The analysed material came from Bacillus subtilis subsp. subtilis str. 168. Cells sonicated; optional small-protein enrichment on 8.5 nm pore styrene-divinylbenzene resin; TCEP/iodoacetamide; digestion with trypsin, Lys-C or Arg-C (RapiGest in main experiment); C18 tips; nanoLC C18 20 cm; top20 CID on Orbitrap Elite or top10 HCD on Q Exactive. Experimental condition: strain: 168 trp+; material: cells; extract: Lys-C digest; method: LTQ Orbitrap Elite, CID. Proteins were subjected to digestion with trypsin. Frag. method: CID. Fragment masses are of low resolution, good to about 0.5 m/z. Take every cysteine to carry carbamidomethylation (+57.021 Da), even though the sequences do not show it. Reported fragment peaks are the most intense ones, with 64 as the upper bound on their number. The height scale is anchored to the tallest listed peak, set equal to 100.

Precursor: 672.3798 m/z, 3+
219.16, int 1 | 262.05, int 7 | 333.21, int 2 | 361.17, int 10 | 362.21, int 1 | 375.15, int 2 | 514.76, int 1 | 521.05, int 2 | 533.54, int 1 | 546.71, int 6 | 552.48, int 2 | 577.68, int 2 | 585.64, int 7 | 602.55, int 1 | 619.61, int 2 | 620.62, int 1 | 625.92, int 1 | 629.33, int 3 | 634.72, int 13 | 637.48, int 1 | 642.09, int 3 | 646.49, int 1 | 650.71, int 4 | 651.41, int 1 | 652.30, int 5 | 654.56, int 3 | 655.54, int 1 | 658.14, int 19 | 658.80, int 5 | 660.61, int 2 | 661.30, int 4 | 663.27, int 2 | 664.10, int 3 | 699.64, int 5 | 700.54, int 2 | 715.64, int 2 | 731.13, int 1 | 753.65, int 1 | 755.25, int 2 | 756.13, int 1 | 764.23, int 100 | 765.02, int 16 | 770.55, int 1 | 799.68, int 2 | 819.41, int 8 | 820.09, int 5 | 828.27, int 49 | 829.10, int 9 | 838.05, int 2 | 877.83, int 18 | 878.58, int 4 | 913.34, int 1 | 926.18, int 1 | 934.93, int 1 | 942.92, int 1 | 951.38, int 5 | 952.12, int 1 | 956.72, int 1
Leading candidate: [+43.0058]-AFVQPFELNRAPLVRSK
ID confidence: 0.85
Other candidates: something unlisted - 0.15
Formula: C92H147N27O24; Explained intensity: 58%; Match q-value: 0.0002; From protein: Surfactin synthase subunit 2 (srfAB, Q04747); Residues: 1150-1166; Observed mass: 2014.118 Da; Residues the ladder does not order: Q4-P5, E7-A11, P12-K17
Identified fragments:
219.16, int 1 = n/a | 262.05, int 7 = b2+ | 333.21, int 2 = n/a | 361.17, int 10 = b3+ | 362.21, int 1 = b3+ M+1 | 375.15, int 2 = n/a | 514.76, int 1 = n/a | 521.05, int 2 = n/a | 533.54, int 1 = n/a | 546.71, int 6 = n/a | 552.48, int 2 = n/a | 577.68, int 2 = n/a | 585.64, int 7 = n/a | 602.55, int 1 = n/a | 619.61, int 2 = n/a | 620.62, int 1 = n/a | 625.92, int 1 = n/a | 629.33, int 3 = n/a | 634.72, int 13 = y16+++ | 637.48, int 1 = n/a | 642.09, int 3 = y11++ | 646.49, int 1 = n/a | 650.71, int 4 = n/a | 651.41, int 1 = n/a | 652.30, int 5 = n/a | 654.56, int 3 = n/a | 655.54, int 1 = n/a | 658.14, int 19 = n/a | 658.80, int 5 = b11++ | 660.61, int 2 = n/a | 661.30, int 4 = n/a | 663.27, int 2 = n/a | 664.10, int 3 = n/a | 699.64, int 5 = n/a | 700.54, int 2 = n/a | 715.64, int 2 = y12++ | 731.13, int 1 = n/a | 753.65, int 1 = n/a | 755.25, int 2 = n/a | 756.13, int 1 = n/a | 764.23, int 100 = y13++ or b13++ | 765.02, int 16 = n/a | 770.55, int 1 = n/a | 799.68, int 2 = n/a | 819.41, int 8 = n/a | 820.09, int 5 = n/a | 828.27, int 49 = y14++ | 829.10, int 9 = n/a | 838.05, int 2 = n/a | 877.83, int 18 = y15++ | 878.58, int 4 = n/a | 913.34, int 1 = n/a | 926.18, int 1 = n/a | 934.93, int 1 = n/a | 942.92, int 1 = n/a | 951.38, int 5 = n/a | 952.12, int 1 = n/a | 956.72, int 1 = n/a